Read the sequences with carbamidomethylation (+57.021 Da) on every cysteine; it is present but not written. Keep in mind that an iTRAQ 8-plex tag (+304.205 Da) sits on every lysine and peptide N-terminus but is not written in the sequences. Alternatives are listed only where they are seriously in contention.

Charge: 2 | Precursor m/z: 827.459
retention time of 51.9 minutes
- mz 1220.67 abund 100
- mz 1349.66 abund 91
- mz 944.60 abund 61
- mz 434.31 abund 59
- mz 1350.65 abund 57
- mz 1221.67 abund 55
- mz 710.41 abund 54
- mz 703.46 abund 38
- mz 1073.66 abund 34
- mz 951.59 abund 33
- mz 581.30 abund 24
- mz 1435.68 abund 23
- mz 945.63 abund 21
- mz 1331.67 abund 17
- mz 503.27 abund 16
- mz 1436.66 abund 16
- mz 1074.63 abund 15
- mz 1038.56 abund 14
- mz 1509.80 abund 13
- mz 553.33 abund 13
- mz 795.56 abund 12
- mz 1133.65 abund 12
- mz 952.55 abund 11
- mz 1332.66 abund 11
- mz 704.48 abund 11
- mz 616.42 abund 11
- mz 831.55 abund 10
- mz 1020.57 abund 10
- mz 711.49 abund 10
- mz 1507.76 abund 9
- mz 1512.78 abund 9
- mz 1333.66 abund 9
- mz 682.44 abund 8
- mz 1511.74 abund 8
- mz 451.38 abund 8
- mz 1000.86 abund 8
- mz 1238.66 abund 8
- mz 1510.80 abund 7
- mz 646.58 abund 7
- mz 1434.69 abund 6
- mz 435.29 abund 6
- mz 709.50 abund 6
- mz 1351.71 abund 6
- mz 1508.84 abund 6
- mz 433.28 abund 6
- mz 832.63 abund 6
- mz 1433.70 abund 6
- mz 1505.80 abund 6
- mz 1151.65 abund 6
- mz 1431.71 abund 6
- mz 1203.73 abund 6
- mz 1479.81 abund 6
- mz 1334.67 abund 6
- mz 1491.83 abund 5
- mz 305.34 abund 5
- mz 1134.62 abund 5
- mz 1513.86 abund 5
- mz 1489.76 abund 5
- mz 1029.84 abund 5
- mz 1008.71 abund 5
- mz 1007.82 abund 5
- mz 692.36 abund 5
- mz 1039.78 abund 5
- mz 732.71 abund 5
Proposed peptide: EFELQSLSLQR
Estimated confidence: 0.99
Lower-ranked matches: none
Modifications: only the fixed ones; Molecular formula: C66[13C]7H120N19[15N]O23; Calculated mass: 1652.9040 Da; Share of listed intensity explained: 63%; Bonds covered: 9 of 10; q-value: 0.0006; Residues the ladder does not order: L9-Q10
Peaks accounted for: 434.31 [b1], 435.29 [b1 isotope], 503.27 [y4], 553.33 [a2], 581.30 [b2], 616.42 [y5], 682.44 [a3], 692.36 [b3-H2O], 703.46 [y6], 704.48 [y6 isotope], 710.41 [b3], 711.49 [b3 isotope], 795.56 [a4], 831.55 [y7], 832.63 [y7 isotope], 944.60 [y8], 945.63 [y8 isotope], 951.59 [b5], 952.55 [b5 isotope], 1020.57 [b6-H2O], 1038.56 [b6], 1073.66 [y9], 1074.63 [y9 isotope], 1133.65 [b7-H2O], 1151.65 [b7], 1203.73 [y10-NH3], 1220.67 [y10], 1221.67 [y10 isotope], 1238.66 [b8], 1479.81 [b10]

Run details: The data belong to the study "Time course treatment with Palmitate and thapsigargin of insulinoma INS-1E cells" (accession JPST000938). The origin of the sample is Rattus rattus. Sample conditions: material: INS-1E insulinoma cells; strain: INS-1E. The proteins were cleaved with trypsin. Fragmentation by CID; spectra measured on LTQ Orbitrap Velos. Expect fragment mass errors of up to 0.5 m/z.